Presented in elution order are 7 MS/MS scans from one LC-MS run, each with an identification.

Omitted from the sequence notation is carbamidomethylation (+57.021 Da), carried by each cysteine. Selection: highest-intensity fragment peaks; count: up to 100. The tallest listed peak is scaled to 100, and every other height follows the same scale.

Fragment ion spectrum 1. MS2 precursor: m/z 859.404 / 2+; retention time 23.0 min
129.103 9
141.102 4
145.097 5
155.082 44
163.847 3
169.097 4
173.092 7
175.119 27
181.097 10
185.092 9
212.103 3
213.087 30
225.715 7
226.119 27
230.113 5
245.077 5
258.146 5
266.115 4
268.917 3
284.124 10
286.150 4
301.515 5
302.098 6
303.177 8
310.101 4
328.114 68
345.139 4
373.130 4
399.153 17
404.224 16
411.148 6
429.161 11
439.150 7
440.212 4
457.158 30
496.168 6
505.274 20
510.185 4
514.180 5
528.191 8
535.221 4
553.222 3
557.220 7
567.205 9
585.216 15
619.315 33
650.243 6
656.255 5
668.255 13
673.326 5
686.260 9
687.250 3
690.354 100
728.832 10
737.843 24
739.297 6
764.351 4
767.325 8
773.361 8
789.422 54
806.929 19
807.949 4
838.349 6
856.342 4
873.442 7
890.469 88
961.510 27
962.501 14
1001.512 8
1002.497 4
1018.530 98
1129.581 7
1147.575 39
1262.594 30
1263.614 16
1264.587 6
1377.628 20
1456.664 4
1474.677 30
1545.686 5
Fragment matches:
y1 +R	175.119
y2 +Q	303.177
y3 +T	404.224
y4 +T	505.274
y5 +N	619.315
y6 +A	690.354
y7 +V	789.422
y8 +T	890.469
y9 +A	961.510
y10 +G	1018.530
y11 +E	1147.575
y12 +D	1262.594
y13 +D	1377.628
y14 +P	1474.677
y14++	737.843
y15++ +A	773.361
b2 +AT	173.092
y2-NH3	286.150
y6-NH3	673.326
y8-NH3	873.442
y14-H2O	1456.664
y14-H2O++	728.832
y15-H2O++	764.351
b2-H2O	155.082
b3-H2O	226.119
b6-H2O	553.222
b8-H2O	739.297
a2	145.097
int AP-CO	141.102
int AP	169.097
int PD-CO	185.092
int TQ-H2O	212.103
int PD	213.087
int TQ	230.113
int DE	245.077
int APD	284.124
int DEG	302.098
int PDD	328.114
int APDD	399.153
int PDDE	457.158
int PDDEG	514.180
int PDDEGA	585.216
Candidate: ATAPDDEGATVANTTQR
Confidence: very strong, 99%
Modified residues: none

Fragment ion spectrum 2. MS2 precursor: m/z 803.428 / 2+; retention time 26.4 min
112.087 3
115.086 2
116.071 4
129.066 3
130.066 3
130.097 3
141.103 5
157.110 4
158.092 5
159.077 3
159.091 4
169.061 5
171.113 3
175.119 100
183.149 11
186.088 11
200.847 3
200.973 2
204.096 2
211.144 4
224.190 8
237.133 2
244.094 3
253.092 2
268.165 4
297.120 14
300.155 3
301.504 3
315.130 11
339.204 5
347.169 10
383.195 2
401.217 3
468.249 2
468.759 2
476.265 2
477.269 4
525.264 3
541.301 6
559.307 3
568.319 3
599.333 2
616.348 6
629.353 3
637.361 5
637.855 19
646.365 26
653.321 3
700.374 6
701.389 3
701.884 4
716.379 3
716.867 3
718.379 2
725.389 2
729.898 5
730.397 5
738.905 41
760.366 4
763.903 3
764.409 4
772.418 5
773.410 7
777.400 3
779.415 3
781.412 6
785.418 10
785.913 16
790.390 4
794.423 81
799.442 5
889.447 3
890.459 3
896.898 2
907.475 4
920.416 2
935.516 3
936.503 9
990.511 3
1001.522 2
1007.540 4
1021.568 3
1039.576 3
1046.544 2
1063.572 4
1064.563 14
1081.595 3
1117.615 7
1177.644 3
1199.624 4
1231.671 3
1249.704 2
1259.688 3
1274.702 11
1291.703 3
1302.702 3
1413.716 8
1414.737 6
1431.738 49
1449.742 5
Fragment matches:
y1 +R	175.119
y3 +GD	347.169
y5 +LR	616.348
y8++ +HVT	477.269
y10 +GA	1081.595
y10++	541.301
y12 +PI	1291.703
y12++	646.365
y14++ +GQ	738.905
b3 +EGQ	315.130
b5 +PI	525.264
b7 +GA	653.321
b8 +H	790.390
b9 +V	889.447
b10 +T	990.511
b12 +LR	1259.688
b14 +GD	1431.738
b14++	716.379
y1-H2O	157.110
y1-NH3	158.092
y5-NH3	599.333
y6-NH3	700.374
y7-NH3	799.442
y8-H2O	935.516
y8-NH3	936.503
y8-NH3++	468.759
y9-NH3	1007.540
y10-H2O	1063.572
y10-NH3	1064.563
y11-NH3	1177.644
y12-NH3	1274.702
y12-H2O++	637.361
y12-NH3++	637.855
y13-H2O++	701.389
y13-NH3++	701.884
y14-H2O++	729.898
y14-NH3++	730.397
b2-H2O	169.061
b3-H2O	297.120
b14-H2O	1413.716
a2	159.077
p-H2O++	794.423
int GA	129.066
int IG	171.113
int PI-CO	183.149
int GQ	186.088
int PI	211.144
int HV	237.133
int PIG	268.165
int QPI	339.204
int PIGAH	476.265
R-NH3 immonium	112.087
Candidate: EGQPIGAHVTLRGDR
Confidence: very strong, 99%
Modified residues: none; Protein match: Large ribosomal subunit protein uL5 (rplE, A0ABY6IA52)

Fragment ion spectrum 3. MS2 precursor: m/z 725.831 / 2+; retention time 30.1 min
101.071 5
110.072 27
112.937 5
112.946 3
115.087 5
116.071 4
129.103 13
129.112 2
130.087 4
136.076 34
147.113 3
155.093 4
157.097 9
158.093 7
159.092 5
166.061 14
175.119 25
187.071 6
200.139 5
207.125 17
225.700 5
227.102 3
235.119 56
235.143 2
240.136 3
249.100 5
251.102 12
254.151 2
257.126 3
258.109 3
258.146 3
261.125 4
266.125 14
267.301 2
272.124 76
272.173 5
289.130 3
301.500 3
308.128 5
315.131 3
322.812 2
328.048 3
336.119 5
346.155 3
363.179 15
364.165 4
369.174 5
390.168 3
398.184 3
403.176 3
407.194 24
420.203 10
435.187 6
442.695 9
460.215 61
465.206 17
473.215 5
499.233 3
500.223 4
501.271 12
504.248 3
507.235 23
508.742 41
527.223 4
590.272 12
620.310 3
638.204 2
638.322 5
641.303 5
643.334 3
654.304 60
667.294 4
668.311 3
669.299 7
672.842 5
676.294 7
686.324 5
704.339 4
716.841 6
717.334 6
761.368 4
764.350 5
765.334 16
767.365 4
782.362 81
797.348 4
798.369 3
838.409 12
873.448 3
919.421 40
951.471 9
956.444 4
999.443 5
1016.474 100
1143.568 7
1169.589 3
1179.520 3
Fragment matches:
y1 +R	175.119
y3 +GM	363.179
y4 +G	420.203
y5 +S	507.235
y6 +F	654.304
y7 +Q	782.362
y8 +H	919.421
y8++	460.215
y9 +P	1016.474
y9++	508.742
y10++ +Y	590.272
y12++ +GD	676.294
b2 +VG	157.097
b3 +D	272.124
b4 +Y	435.187
b6 +PH	669.299
y1-NH3	158.093
y2-NH3	289.130
y3-NH3	346.155
y4-NH3	403.176
y7-H2O	764.350
y7-NH3	765.334
y9-NH3	999.443
y9-NH3++	500.223
y12-H2O++	667.294
a2	129.103
a4	407.194
a6	641.303
int PH-CO	207.125
int PH	235.119
int YP	261.125
int HQ	266.125
int GDY	336.119
int YPH	398.184
Q immonium	101.071
H immonium	110.072
Y immonium	136.076
Candidate: VGDYPHQFSGGMR
Confidence: very strong, 99%
Modified residues: none

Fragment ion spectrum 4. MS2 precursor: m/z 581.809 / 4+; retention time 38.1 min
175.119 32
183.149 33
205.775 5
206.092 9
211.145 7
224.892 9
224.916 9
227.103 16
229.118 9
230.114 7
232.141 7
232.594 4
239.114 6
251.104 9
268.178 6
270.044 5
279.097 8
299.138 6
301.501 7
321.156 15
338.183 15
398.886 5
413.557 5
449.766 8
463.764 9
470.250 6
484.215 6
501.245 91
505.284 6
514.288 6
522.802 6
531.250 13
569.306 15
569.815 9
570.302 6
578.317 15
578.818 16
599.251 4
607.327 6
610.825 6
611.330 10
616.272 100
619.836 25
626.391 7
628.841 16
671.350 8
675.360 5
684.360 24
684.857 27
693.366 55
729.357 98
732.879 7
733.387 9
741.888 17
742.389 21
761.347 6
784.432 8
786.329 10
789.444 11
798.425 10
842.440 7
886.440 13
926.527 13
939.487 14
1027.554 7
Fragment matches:
y1 +R	175.119
y2 +Y	338.183
y3 +Y	501.245
y4 +D	616.272
y5 +I	729.357
y6 +I	842.440
y7 +P	939.487
y7++	470.250
b7	926.527
b7++	463.764
b8++ +T	514.288
b9++ +Q	578.317
b10++ +T	628.841
b11++ +E	693.366
b12++ +P	741.888
b13++ +I	798.425
y2-NH3	321.156
y3-NH3	484.215
y4-NH3	599.251
b2-NH3	268.178
b8-H2O++	505.284
b9-H2O++	569.306
b10-H2O++	619.836
b11-H2O++	684.360
b12-H2O++	732.879
int PI-CO	183.149
int PI	211.145
int EP	227.103
int EV	229.118
int TQ	230.114
int HT	239.114
int DY-CO	251.104
int DY	279.097
b9++ isotope	578.818
b11-H2O++ isotope	684.857
b12-H2O++ isotope	733.387
b12++ isotope	742.389
Candidate: KRLEVYHTQTEPIIDYYR
Confidence: very strong, 99%
Modified residues: none; Protein match: Adenylate kinase (adk, A0ABY6IA72)

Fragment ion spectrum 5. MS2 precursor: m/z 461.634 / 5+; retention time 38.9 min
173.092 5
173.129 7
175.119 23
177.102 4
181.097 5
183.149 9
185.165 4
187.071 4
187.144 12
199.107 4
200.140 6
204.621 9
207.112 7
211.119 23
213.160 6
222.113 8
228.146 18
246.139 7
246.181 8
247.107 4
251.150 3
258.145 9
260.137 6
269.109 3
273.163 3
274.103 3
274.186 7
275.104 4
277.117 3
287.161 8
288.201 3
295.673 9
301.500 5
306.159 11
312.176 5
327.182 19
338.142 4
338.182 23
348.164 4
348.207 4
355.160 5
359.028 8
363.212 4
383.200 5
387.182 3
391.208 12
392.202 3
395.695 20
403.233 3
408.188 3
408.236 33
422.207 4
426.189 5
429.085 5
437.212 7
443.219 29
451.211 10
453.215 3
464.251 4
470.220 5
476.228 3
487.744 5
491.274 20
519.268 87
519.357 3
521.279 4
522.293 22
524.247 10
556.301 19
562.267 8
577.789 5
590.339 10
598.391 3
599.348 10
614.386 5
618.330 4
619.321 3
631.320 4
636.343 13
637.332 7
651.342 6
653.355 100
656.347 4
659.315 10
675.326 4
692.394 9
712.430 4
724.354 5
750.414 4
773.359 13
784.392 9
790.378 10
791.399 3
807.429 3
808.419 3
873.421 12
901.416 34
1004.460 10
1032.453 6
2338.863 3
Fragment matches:
y1 +R	175.119
y4 +AWS	519.268
y4++	260.137
y5 +V	618.330
y6++ +G	338.182
y7 +D	790.378
y7++	395.695
b2 +GE	187.071
b3 +S	274.103
y7-NH3	773.359
y7-NH3++	387.182
int ISG	258.145
Candidate: GESGGQISGQMRRLGDGVAWSR
Confidence: strong, 90%
Modified residues: none; Protein match: Valine--tRNA ligase (valS, A0ABY6I816)

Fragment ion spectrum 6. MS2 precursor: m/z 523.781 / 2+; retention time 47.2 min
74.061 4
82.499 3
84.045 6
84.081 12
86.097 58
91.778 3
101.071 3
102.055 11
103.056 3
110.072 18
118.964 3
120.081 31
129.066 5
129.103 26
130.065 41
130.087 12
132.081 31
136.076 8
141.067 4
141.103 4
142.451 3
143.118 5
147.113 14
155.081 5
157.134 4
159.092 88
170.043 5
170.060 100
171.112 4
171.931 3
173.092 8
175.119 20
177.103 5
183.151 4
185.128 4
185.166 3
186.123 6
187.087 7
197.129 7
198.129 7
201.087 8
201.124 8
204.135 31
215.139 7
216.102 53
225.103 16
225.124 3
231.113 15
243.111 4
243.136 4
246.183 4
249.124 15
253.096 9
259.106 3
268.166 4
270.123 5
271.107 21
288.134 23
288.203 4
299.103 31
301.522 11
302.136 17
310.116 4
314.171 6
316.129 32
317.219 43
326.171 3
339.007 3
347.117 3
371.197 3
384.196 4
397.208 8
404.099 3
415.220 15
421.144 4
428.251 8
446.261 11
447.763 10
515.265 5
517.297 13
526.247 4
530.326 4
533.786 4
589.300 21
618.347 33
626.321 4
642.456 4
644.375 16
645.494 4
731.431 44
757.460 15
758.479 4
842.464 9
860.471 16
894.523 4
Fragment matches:
y1 +K	147.113
y2 +G	204.135
y3 +L	317.219
y4 +E	446.261
y5 +A	517.297
y6 +T	618.347
y7 +L	731.431
y8 +E	860.471
b2 +WE	316.129
y1-H2O	129.103
y1-NH3	130.087
y2-H2O	186.123
y4-H2O	428.251
y8-H2O	842.464
a2	288.134
p-NH3++	515.265
int TAE	302.136
int AEL	314.171
int ELTA	415.220
T immonium	74.061
E-H2O immonium	84.045
K-NH3 immonium	84.081
L/I immonium	86.097
E immonium	102.055
W immonium	159.092
Candidate: WELTAELGK
Confidence: very strong, 99%
Modified residues: none

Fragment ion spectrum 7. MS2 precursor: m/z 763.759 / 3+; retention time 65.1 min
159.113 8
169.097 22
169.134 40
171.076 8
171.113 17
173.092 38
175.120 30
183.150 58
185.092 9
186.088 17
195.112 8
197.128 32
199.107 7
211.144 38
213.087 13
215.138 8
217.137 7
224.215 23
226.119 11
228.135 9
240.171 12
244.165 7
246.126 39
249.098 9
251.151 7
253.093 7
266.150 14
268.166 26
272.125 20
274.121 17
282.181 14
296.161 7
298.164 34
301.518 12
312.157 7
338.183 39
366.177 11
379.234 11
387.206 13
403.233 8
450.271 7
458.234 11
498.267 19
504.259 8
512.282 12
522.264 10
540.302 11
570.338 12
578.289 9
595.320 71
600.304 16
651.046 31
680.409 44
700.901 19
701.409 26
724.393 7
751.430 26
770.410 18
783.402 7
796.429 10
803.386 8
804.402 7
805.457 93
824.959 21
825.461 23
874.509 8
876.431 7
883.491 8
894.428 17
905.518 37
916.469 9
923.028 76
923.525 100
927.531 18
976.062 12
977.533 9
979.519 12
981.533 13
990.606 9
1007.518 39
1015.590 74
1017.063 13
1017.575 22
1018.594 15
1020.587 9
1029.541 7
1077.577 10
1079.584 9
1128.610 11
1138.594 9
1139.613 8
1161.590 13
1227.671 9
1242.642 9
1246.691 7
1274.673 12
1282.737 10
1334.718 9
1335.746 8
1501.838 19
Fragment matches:
y4	498.267
y5 +P	595.320
y5++	298.164
y7 +PL	805.457
y7++	403.233
y9 +PL	1015.590
y12 +PGL	1282.737
b3 +EHV	366.177
b5 +GV	522.264
b9	894.428
b10 +L	1007.518
b10++	504.259
b12 +PG	1161.590
b13 +L	1274.673
y5-NH3	578.289
b2-H2O	249.098
b9-H2O	876.431
a3	338.183
a10	979.519
int GLP	268.166
Candidate: EHVGVSLDGLPGLPLPLPPRPE
Confidence: strong, 90%
Modified residues: none

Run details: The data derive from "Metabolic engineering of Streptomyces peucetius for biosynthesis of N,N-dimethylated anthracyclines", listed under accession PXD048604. Material from Streptomyces peucetius subsp. caesius was analysed. Proteolysis was carried out with trypsin. MS instrument: Q Exactive HF | fragmentation: HCD.